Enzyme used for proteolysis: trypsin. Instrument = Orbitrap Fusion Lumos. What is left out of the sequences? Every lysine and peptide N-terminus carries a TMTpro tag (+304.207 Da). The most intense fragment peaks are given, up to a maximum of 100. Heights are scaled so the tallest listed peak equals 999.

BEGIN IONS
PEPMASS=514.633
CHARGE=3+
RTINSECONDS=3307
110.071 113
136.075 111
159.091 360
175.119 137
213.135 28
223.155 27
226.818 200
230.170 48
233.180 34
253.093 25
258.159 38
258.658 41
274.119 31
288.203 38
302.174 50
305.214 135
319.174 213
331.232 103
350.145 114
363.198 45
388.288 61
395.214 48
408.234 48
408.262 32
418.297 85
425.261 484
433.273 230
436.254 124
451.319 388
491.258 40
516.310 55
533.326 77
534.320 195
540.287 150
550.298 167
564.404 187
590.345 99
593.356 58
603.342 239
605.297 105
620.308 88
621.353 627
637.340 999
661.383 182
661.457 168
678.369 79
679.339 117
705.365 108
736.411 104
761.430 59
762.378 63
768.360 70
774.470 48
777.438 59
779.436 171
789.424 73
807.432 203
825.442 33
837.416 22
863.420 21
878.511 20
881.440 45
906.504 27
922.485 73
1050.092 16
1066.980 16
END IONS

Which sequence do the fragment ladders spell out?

Given a precursor m/z of 514.633 and a charge of 3+, the neutral mass equals 1540.877 Da.

y series, C-terminal residue first, counted from water plus a proton (19.018):
y1 451.319: +432.301 = K(+304.21)
y2 564.404: +113.085 = L/I
y3 661.457: +97.053 = P
Gap from the last y ion to MH+: 880.43 = residues not identified by this step

b-ion series, N-terminus onward, starting at 1.007 (a proton):
b1 436.254: +435.247 = M with the terminal +304.21
b2 550.298: +114.044 = N
b3 679.339: +129.041 = E
b5 881.440: +202.101 = perhaps T + T
From the final b ion to the full peptide (MH+, water subtracted): 642.43 = residues not identified by this step

Result: MNE<202.101>PLK, incomplete where a mass is shown. Read L as L or I.

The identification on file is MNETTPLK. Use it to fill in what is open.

The gap of 202.101 is TT, calculated 202.095.
Total: 1540.878 Da calculated, 1540.877 Da from the precursor.

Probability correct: 99%
Peak annotations:
- 305.214: tag ion
- 331.232: y3 2+
- 408.262: a1
- 436.254: b1
- 451.319: y1
- 550.298: b2
- 564.404: y2
- 661.457: y3
- 679.339: b3
- 762.378: b4-H2O
- 863.420: b5-H2O
- 881.440: b5
Probably mixed in: LDGALYNQSTR (3+, m/z 514.61): y1 175.119, y3 363.198, y4 491.258, b2 533.326, b3 590.345, y5 605.297, b4 661.383, y6 768.360, b5 774.470